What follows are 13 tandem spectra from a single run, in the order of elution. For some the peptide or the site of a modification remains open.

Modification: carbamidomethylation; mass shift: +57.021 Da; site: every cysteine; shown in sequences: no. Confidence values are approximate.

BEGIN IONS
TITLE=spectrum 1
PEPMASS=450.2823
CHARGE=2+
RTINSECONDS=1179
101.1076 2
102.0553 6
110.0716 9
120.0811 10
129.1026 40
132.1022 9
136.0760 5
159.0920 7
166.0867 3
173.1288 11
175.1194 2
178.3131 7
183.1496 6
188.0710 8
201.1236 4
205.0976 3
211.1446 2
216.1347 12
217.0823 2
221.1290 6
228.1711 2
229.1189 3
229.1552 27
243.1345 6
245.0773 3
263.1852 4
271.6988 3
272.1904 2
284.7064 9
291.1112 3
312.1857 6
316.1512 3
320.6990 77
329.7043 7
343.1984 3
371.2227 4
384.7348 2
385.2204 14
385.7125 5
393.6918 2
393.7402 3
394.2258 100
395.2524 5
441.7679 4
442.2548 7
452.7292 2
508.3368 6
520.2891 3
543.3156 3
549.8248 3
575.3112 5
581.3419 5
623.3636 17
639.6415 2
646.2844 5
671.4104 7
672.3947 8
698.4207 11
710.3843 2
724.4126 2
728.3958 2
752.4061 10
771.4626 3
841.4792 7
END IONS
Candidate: KVDLSKPL, fairly confident
Formula: C41H74N10O12; Mass error: +1.4 ppm; Backbone bonds with an ion: 6 of 7; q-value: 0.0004
Peak labels:
229.16  y2+
132.10  y1+
672.39  y6+
671.41  b6+
441.77  prec-NH3++
543.32  b5+
771.46  y7+
343.20  b3+
101.11  a1+
228.17  b2+
211.14  b2-NH3+
384.73  b7++

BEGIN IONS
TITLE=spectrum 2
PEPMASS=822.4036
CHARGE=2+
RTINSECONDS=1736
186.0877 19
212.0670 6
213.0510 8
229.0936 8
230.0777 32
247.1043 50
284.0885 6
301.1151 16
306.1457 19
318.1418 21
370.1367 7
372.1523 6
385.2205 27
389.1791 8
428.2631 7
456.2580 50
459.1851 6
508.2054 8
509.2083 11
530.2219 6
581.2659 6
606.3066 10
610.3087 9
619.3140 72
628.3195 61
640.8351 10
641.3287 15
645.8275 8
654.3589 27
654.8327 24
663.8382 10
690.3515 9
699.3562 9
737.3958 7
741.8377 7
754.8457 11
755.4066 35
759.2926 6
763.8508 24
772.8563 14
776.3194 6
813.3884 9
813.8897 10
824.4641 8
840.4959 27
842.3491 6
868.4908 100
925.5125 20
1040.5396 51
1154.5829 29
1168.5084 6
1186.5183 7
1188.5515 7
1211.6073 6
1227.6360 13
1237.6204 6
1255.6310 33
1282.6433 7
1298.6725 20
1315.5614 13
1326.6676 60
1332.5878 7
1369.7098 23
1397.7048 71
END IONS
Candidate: RVEAPTTLGDNTAANN, confident
Formula: C66H110N22O27; Mass error: +1.0 ppm; Backbone bonds with an ion: 11 of 15; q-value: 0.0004
Peak labels:
868.49  b8+
619.31  b12-H2O++
1397.70  b14+
628.32  b12++
1326.67  b13+
1040.54  b10+
247.10  y2+
456.26  b4+
755.41  b7+
1255.63  b12+
230.08  y2-NH3+
1154.58  b11+
840.50  a8+
654.36  b6+
385.22  b3+
654.83  b13-H2O++
1369.71  a14+
318.14  y3+
925.51  b9+
1298.67  a13+
186.09  int(AN)
301.12  y3-NH3+
1227.64  a12+
813.89  prec-NH3++
663.84  b13++
699.36  b14++
690.35  b14-H2O++
389.18  y4+
229.09  y2-H2O+
1188.55  y12+
428.26  a4+
737.40  b7-H2O+
1237.62  b12-H2O+
372.15  y4-NH3+
759.29  y8-NH3+
776.32  y8+

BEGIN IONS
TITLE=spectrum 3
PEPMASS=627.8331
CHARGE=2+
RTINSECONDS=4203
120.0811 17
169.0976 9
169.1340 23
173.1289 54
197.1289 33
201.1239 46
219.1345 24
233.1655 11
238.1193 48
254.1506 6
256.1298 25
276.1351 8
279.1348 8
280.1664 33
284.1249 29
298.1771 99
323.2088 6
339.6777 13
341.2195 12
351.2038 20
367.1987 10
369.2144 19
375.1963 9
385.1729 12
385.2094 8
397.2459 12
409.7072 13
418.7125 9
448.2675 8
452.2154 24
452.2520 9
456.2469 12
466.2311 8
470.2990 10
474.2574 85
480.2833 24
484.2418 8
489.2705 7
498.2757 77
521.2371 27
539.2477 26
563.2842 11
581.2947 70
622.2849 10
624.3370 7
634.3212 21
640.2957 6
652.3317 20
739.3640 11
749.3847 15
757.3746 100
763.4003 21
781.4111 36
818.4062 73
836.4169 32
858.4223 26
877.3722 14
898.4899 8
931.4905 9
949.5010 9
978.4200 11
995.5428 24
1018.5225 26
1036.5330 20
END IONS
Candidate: SLPVTPGEPASIS, confident
Formula: C55H91N13O20; Mass error: +1.0 ppm; Backbone bonds with an ion: 7 of 12; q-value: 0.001
Peak labels:
757.37  y8+
298.18  b3+
474.26  y5+
581.29  int(PVTPGE)
173.13  a2+
238.12  int(TPG-H2O)
201.12  b2+
781.41  b8+
280.17  b3-H2O+
197.13  int(PV)
284.12  int(PGE)
858.42  y9+
1018.52  b11-H2O+
539.25  int(PGEPAS)
256.13  int(TPG)
219.13  y2+
452.22  int(PGEPA)
480.28  b5-H2O+
169.13  int(PV-CO)
763.40  b8-H2O+
1036.53  b11+
369.21  int(PASI)
456.25  y5-H2O+
385.17  int(TPGE)
397.25  b4+
739.36  y8-H2O+
949.50  b10+
169.10  int(PA)
452.25  int(PVTPG)
931.49  b10-H2O+

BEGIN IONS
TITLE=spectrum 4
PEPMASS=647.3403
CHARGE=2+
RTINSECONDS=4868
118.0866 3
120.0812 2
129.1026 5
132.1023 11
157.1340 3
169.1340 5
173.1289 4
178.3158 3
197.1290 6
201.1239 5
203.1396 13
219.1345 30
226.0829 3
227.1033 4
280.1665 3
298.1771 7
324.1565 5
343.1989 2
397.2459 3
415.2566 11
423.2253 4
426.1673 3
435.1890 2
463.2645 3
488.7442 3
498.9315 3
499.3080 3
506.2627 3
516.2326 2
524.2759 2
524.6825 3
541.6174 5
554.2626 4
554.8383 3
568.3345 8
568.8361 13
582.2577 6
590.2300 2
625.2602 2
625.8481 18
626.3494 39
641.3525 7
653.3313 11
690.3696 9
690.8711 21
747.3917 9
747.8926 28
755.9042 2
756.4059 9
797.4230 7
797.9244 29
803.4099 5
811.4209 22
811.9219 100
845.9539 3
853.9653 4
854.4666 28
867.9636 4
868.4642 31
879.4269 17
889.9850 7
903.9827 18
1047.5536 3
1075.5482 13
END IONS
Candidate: VKDYFPEPVTV, confident
Formula: C62H92N12O18; Mass error: +0.6 ppm; Backbone bonds with an ion: 7 of 10; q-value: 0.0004
Peak labels:
219.13  y2+
879.43  b7+
1075.55  b9+
415.26  y4+
653.33  b5+
641.35  y6+
201.12  y2-H2O+
397.25  y4-H2O+
118.09  y1+
506.26  b4+
488.74  b8++
1047.55  a9+
120.08  Imm-F
343.20  b3+

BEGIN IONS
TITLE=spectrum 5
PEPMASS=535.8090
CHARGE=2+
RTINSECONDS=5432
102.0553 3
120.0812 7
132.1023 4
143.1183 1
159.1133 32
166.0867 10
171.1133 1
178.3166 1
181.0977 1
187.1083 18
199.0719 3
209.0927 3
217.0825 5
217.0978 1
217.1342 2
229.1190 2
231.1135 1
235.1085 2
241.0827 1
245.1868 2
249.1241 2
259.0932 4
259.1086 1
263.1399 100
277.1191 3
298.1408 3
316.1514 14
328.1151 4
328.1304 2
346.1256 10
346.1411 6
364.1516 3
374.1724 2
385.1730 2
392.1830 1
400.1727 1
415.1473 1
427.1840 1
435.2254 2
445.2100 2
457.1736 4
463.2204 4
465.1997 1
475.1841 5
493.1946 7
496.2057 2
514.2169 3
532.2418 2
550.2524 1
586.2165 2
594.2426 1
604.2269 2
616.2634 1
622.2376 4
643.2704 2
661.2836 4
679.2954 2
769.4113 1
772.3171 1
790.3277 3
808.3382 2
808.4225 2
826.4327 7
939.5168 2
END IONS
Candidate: DPDKVTIGLL, tentative
Peak labels:
826.43  b8+
132.10  y1+
328.12  b3+
939.52  b9+
808.42  b8-H2O+
245.19  y2+
769.41  b7+

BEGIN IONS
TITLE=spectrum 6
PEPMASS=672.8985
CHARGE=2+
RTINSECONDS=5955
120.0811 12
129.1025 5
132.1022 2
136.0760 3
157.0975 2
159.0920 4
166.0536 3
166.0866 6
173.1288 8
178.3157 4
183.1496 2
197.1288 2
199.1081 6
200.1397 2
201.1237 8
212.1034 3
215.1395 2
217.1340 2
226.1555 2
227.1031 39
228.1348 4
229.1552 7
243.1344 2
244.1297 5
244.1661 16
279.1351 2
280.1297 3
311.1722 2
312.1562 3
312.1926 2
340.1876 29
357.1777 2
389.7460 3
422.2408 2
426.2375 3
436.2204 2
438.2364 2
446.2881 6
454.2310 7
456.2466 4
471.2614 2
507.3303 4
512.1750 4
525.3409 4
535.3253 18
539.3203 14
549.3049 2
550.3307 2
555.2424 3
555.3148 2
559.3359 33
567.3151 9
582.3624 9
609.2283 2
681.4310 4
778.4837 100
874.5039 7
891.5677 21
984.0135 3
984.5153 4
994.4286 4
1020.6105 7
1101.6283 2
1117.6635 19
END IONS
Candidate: GGLPELPVGPALPK, confident
Formula: C63H105N15O17; Mass error: +0.9 ppm; Backbone bonds with an ion: 8 of 13; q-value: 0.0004
Peak labels:
778.48  y8+
227.10  int(PE)
559.34  y11++
340.19  int(LPE)
891.57  y9+
1117.66  y11+
535.33  int(PVGPAL)
244.17  y2+
539.32  a6+
582.36  y6+
567.32  b6+
1020.61  y10+
454.23  b5+
199.11  int(PE-CO)
446.29  y9++
129.10  y1-H2O+
228.13  b3+
681.43  y7+
525.34  y5+
389.75  y8++
426.24  a5+
226.16  y2-H2O+
1101.63  b12+
422.24  int(PVGPA)
215.14  int(EL-CO)
197.13  int(PV)
243.13  int(EL)
157.10  int(VG)
550.33  y11-H2O++
436.22  b5-H2O+
549.30  b6-H2O+
200.14  a3+

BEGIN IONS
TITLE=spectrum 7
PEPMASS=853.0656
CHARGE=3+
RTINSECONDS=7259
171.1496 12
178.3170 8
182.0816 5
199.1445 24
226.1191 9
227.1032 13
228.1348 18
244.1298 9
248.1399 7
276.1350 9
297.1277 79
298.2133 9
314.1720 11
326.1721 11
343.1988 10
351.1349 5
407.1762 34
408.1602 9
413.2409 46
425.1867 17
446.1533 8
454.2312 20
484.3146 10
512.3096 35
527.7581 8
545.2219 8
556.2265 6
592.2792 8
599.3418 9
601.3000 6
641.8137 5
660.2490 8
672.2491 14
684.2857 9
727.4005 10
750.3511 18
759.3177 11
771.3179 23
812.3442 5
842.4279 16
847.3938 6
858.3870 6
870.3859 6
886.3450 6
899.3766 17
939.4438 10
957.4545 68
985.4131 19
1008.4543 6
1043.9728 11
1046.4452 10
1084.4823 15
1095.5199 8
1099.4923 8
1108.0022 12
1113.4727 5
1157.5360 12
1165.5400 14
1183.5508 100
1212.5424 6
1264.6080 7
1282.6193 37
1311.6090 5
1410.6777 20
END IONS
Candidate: DKVQALEEANNDLENKIQDWY plus a sodium ion in place of a proton (+21.982 Da), site not determined, tentative
Peak labels:
454.23  b4-NH3+
227.10  b2-NH3+
1157.54  y19++
1108.00  y18++
1043.97  y17++
326.17  b3-NH3+
343.20  b3+
244.13  b2+
226.12  b2-H2O+
1099.49  y18-NH3++
1095.52  y8+
1008.45  y16++
847.39  prec-NH3+++
182.08  y1+

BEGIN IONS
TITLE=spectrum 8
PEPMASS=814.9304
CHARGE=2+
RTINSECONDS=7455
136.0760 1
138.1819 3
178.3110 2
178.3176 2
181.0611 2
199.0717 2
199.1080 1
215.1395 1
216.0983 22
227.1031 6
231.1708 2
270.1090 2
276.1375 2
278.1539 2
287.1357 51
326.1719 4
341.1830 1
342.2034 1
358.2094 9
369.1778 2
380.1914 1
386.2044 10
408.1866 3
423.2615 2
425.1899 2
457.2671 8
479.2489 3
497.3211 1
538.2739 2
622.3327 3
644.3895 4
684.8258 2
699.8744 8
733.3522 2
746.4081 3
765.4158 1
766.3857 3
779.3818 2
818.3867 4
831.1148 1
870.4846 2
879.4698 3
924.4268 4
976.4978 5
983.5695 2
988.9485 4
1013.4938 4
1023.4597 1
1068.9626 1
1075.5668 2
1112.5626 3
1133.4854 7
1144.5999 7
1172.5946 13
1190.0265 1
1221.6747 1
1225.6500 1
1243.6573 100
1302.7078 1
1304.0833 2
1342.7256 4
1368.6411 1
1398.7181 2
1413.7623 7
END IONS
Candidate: SQAVPAVTEGPIPEVL and a sodium ion in place of a proton (+21.982 Da), position not fixed by the fragments, tentative
Peak labels:
1243.66  y12+
287.14  b3+
216.10  b2+
1172.59  b12+
386.20  b4+
358.21  a4+
457.27  y4+
1144.60  a12+
1413.76  y14+
227.10  int(PE)
976.50  y9+
1342.73  y13+
326.17  int(PEV)
231.17  y2+
1075.57  y10+
270.11  b3-NH3+
369.18  b4-NH3+
199.07  b2-NH3+
342.20  y3-H2O+
199.11  int(PE-CO)
1225.65  y12-H2O+

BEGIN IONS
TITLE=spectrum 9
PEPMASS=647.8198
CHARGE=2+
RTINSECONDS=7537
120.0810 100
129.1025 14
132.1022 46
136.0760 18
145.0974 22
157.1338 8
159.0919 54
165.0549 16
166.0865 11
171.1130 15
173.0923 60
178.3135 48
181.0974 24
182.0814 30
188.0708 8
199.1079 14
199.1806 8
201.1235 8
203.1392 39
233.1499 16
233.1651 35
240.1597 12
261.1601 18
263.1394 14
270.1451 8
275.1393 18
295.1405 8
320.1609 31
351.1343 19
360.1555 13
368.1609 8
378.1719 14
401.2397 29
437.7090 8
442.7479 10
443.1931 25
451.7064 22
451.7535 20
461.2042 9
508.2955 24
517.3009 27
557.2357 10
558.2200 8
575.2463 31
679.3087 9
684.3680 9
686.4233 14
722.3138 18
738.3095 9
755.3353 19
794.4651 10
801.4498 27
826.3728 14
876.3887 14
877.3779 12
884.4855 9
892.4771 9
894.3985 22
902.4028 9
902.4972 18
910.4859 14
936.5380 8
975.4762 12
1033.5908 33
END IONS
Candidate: TAFPDFTNPTAL, confident
Formula: C60H87N13O19; Mass error: +0.7 ppm; Backbone bonds with an ion: 6 of 11; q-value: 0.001
Peak labels:
120.08  Imm-F
173.09  b2+
132.10  y1+
203.14  y2+
320.16  b3+
575.25  int(PDFTN)
401.24  y4+
894.40  b8+
145.10  a2+
876.39  b8-H2O+
360.16  int(FPD)
877.38  b8-NH3+
975.48  y9+
461.20  int(PDFT)
679.31  b6+
270.15  int(PTA)

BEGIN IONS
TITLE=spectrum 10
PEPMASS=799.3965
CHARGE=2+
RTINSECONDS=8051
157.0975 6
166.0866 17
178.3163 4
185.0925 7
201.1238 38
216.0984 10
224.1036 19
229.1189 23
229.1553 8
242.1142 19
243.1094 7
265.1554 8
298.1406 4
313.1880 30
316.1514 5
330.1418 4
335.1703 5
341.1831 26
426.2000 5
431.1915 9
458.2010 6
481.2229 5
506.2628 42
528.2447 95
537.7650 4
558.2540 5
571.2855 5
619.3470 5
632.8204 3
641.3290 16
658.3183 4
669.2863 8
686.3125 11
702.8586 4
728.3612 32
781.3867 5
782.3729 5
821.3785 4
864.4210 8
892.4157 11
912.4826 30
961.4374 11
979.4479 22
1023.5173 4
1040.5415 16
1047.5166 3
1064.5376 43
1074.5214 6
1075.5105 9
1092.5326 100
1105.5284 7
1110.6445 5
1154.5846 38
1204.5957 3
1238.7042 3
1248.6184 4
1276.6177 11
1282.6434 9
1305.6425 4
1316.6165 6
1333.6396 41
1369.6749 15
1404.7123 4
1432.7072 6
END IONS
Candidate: unassigned

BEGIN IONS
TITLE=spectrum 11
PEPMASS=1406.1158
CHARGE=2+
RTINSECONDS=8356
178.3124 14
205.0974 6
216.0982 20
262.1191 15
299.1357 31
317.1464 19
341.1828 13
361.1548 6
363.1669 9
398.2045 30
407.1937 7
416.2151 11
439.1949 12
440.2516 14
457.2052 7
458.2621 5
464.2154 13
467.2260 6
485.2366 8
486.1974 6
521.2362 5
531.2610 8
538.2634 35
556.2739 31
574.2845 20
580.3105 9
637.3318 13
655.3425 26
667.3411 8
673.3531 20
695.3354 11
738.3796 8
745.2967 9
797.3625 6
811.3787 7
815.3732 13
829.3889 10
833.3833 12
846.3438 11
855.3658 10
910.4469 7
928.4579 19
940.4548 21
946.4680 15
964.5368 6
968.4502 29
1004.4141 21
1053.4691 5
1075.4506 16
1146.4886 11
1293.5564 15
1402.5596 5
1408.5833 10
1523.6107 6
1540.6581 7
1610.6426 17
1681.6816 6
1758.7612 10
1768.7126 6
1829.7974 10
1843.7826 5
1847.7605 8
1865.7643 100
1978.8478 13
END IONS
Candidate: unknown

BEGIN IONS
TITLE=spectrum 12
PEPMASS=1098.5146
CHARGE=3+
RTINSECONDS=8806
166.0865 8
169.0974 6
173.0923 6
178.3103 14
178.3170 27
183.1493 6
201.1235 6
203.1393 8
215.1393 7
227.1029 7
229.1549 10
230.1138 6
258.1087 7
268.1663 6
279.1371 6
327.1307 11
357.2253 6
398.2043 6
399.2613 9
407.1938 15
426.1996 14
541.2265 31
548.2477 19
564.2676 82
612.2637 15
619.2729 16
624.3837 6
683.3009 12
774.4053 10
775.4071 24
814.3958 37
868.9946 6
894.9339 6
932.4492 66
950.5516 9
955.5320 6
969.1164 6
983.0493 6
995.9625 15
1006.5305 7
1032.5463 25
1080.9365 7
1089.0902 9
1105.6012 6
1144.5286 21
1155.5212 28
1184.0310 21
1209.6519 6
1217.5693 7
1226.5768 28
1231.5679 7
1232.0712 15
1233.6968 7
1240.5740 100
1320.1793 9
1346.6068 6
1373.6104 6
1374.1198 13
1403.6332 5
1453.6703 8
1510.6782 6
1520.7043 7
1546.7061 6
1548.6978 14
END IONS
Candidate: RFEDGVLDPDYPRN[+0.9840]ISDGFDGIPDNVDAAL, fairly confident
Formula: C144H213N37O52; Mass error: +1.8 ppm; Backbone bonds with an ion: 12 of 29; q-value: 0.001
Peak labels:
1240.57  b22++
932.45  b8+
814.40  y8+
541.23  int(PDNVD)
1155.52  b20++
1144.53  b10+
1184.03  b21++
548.25  b4+
995.96  b17++
612.26  int(PDNVDA)
1232.07  b22-NH3++
426.20  int(PDNV)
327.13  int(PDN)
203.14  y2+
1231.57  b22-H2O++
258.11  int(DAA)
1346.61  b24++
894.93  b15++
1510.68  b27++
268.17  int(GIP)
1403.63  b25++

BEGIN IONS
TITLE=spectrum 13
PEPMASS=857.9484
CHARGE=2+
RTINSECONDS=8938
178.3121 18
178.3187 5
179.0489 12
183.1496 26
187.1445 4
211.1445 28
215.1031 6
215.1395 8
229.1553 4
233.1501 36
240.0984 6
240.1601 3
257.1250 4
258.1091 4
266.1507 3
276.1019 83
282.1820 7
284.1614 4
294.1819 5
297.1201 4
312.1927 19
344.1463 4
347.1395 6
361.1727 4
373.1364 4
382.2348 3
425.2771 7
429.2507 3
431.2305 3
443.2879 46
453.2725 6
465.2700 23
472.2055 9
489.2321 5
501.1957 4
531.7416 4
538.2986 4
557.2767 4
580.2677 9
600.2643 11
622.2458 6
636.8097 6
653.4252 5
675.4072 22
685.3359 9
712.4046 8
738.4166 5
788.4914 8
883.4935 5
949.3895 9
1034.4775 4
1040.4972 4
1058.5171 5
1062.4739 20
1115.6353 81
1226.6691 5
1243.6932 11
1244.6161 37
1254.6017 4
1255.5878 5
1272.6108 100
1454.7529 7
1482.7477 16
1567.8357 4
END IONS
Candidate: VDEQQPTEIPIPITL + a sodium ion in place of a proton (+21.982 Da) (site open), fairly confident
Peak labels:
1272.61  b11+
1115.64  y10+
443.29  y4+
1244.62  a11+
233.15  y2+
211.14  int(IP)
183.15  int(IP-CO)
1062.47  b9+
312.19  int(PIT)
1482.75  b13+
600.26  b5+
1243.69  y11+
949.39  b8+
472.21  b4+
215.14  y2-H2O+
425.28  y4-H2O+
1454.75  a13+
215.10  b2+
240.10  int(EQ-H2O)
1226.67  y11-NH3+
1255.59  b11-NH3+
653.43  y6+
294.18  int(PIT-H2O)
344.15  b3+
501.20  int(DEQQ)
1034.48  a9+
373.14  int(DEQ)
257.13  int(QQ)
258.11  int(EQ)
1254.60  b11-H2O+

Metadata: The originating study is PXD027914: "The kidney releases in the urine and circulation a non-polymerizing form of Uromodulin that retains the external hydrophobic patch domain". The analysed material came from Homo sapiens. Experimental condition: method: Orbitrap Fusion Lumos, chymotrypsin digest, EThcD. The proteins had been digested by chymotrypsin. Acquired with HCD fragmentation.